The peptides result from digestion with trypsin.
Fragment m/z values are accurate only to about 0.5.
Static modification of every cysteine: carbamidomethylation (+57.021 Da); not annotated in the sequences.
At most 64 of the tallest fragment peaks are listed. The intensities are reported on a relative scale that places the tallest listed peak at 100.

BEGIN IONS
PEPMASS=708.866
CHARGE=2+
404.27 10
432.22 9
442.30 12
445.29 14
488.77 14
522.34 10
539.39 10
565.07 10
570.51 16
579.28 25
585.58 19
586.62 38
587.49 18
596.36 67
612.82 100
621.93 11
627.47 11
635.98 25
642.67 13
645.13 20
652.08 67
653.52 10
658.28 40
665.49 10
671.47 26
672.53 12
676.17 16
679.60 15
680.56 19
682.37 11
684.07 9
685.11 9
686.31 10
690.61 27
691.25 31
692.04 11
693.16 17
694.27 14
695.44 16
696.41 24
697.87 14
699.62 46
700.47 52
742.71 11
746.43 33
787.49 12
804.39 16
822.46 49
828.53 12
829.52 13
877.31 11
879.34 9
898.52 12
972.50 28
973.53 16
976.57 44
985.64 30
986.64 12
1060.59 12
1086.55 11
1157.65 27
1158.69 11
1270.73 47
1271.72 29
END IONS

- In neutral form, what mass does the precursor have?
  The m/z less the proton mass (1.00728), all multiplied by 2, is 1415.717 Da.

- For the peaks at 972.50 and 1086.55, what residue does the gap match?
  The step is 114.05; asparagine (N) has residue mass 114.04 and matches it.

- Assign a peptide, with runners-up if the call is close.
  * GGPGYSARPENALK 0.99

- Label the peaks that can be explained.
  404.27 (a5); 432.22 (b5); 445.29 (y4); 652.08 (y12(2+)); 671.47 (y6); 672.53 (y6+i); 680.56 (y13(2+)); 699.62 (precursor-H2O(2+)); 746.43 (b8); 898.52 (y8); 972.50 (b10); 973.53 (b10+i); 985.64 (y9); 986.64 (y9+i); 1086.55 (b11); 1157.65 (b12); 1158.69 (b12+i); 1270.73 (b13); 1271.72 (b13+i)

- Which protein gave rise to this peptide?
  Eukaryotic translation initiation factor 3 subunit A (CHLRE_13g564250v5, A0A2K3CZ51), residues 7 to 20.

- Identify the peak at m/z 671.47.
  You are looking at y6 at m/z 671.47, which corresponds to the last 6 residues (PENALK), charge 1+.

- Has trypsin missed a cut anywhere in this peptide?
  Zero.